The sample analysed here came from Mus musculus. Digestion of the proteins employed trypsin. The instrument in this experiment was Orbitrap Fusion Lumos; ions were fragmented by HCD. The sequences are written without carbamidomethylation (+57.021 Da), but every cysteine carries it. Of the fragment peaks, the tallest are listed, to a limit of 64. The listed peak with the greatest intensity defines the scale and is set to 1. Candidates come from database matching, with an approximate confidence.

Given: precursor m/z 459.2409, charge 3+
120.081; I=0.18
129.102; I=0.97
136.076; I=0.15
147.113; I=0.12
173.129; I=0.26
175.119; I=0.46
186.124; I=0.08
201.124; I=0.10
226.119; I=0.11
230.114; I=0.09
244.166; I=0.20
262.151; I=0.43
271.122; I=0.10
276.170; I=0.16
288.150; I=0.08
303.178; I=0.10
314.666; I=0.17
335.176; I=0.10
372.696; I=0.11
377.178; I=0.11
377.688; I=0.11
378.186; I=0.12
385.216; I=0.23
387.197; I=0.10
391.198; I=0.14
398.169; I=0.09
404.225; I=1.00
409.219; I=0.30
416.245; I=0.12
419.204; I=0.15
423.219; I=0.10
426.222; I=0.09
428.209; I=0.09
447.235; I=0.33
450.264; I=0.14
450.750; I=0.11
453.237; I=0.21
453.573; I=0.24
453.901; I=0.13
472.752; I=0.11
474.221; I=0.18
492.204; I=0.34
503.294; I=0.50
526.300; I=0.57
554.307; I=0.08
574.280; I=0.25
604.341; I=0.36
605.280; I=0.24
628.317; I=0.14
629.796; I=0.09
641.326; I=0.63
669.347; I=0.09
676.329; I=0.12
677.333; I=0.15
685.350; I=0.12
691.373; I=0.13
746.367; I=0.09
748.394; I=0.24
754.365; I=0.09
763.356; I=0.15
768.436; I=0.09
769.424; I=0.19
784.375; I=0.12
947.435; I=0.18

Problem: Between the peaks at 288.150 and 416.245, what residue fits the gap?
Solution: A difference of 128.095 is observed; it matches lysine (K), residue mass 128.095.

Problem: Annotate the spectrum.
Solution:
m/z 175.119: y1
m/z 271.122: b2-NH3
m/z 288.150: b2
m/z 303.178: y2
m/z 314.666: b5²⁺
m/z 377.688: b7-H2O²⁺
m/z 387.197: y3-NH3
m/z 404.225: y3
m/z 416.245: b3
m/z 428.209: b8-H2O²⁺
m/z 453.237: parent-H2O³⁺
m/z 453.573: parent-H2O³⁺ isotope
m/z 503.294: y4
m/z 604.341: y5
m/z 628.317: b5
m/z 685.350: b6
m/z 691.373: y6
m/z 748.394: y7
m/z 754.365: b7-H2O

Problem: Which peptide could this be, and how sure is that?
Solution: MRKPDGSTVTQR - 99%
Further peaks fit a co-eluting peptide: TQSIYDDKNHR/3 at m/z 459.56, with b2 230.114, y3 426.222, y5 669.347, y6 784.375, y7 947.435